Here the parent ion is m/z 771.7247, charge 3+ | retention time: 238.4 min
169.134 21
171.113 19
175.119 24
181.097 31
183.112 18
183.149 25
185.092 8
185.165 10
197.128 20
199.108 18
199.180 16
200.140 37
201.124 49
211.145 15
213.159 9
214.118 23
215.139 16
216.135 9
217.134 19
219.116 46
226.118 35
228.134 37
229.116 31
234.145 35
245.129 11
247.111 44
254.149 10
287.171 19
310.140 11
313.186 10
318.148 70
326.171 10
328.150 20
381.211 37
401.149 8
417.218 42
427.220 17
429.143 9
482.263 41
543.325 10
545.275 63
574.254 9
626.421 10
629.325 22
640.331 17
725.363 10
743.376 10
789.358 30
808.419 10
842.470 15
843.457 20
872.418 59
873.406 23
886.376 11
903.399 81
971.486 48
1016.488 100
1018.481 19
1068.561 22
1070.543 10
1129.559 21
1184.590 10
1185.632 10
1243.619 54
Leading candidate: M(ox)VAVQPTEVVNILNC(cam)FTFSK
Est. probability: 0.99
Mods: oxidation on M1 and carbamidomethylation on C15; Calculated mass: 2312.1545 Da; Mass error: -1.0 ppm; Intensity explained: 77%; Bond coverage: 16 of 19; Protein match: Proline and serine-rich protein 1 (PROSER1, Q86XN7); Organism: Homo sapiens; Neutral mass: 2312.152 Da
Annotation:
169.134 21 n/a
171.113 19 internal VA
175.119 24 n/a
181.097 31 internal PT-18
183.112 18 b2-64
183.149 25 n/a
185.092 8 n/a
185.165 10 n/a
197.128 20 n/a
199.108 18 internal PT
199.180 16 n/a
200.140 37 internal VQ-28
201.124 49 internal EV-28
211.145 15 n/a
213.159 9 n/a
214.118 23 internal VN
215.139 16 n/a
216.135 9 y2-18
217.134 19 n/a
219.116 46 a2
226.118 35 internal QP
228.134 37 internal VQ
229.116 31 internal EV
234.145 35 y2
245.129 11 n/a
247.111 44 b2
254.149 10 b3-64
287.171 19 n/a
310.140 11 internal PTE-18
313.186 10 internal VVN
318.148 70 b3
326.171 10 n/a
328.150 20 internal PTE
381.211 37 y3
401.149 8 n/a
417.218 42 b4
427.220 17 internal PTEV
429.143 9 n/a
482.263 41 y4
543.325 10 n/a
545.275 63 b5
574.254 9 n/a
626.421 10 n/a
629.325 22 y5
640.331 17 internal PTEVVN
725.363 10 b7-18
743.376 10 b7
789.358 30 y6
808.419 10 b8-64
842.470 15 n/a
843.457 20 n/a
872.418 59 b8
873.406 23 n/a
886.376 11 y7-17
903.399 81 y7
971.486 48 b9
1016.488 100 y8
1018.481 19 n/a
1068.561 22 n/a
1070.543 10 b10
1129.559 21 y9
1184.590 10 b11
1185.632 10 n/a
1243.619 54 y10

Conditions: Sample origin: Homo sapiens. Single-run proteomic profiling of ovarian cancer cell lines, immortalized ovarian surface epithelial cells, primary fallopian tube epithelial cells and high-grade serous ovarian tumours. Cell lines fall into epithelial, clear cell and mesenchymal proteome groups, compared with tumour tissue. Conditions of this sample: material: cell line; strain: JHOS4. Enzyme used for proteolysis: trypsin. Dissociation method: HCD.